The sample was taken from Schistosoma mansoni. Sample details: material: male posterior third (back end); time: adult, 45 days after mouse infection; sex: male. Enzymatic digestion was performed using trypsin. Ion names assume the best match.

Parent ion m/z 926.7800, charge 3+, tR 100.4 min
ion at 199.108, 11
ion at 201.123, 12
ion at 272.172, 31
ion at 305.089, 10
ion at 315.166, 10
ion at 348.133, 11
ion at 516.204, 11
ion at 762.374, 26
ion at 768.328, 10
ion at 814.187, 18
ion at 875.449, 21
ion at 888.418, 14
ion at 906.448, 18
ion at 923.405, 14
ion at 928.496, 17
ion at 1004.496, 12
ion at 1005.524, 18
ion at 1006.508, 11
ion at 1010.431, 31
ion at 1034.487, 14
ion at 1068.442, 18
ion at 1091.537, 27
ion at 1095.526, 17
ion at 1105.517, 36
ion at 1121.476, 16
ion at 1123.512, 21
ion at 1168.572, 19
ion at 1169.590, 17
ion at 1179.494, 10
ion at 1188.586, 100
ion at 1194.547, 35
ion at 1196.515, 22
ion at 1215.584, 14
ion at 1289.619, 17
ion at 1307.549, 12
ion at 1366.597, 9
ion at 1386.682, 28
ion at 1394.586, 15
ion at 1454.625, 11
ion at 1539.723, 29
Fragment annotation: 199.108 internal PT | 201.123 internal SL | 272.172 y2+ | 762.374 y7+ | 768.328 b7-H2O+ | 875.449 y8+ | 923.405 b8+ | 1004.496 y9+ | 1010.431 b9+ | 1091.537 y10+ | 1095.526 a10+ | 1105.517 b10-H2O+ | 1123.512 b10+ | 1188.586 y11+ | 1194.547 b11+ | 1289.619 y12+ | 1386.682 y13+
Candidate: [Gln->pyro-Glu]-QLYSSSHHSLAPTPTPSELTNSTSPR, probability 90%
Elemental formula: C119H184N34O43
Calculated monoisotopic mass: 2777.3257 Da
Precursor error: -2.7 ppm
Explained intensity: 57%
Cleavages seen: 12 of 25
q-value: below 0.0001
Source protein: Calponin-homology (CH) domain-containing protein (A0A3Q0KLK5)
Location: 225-250
Organism: Schistosoma mansoni
Precursor neutral mass: 2777.318 Da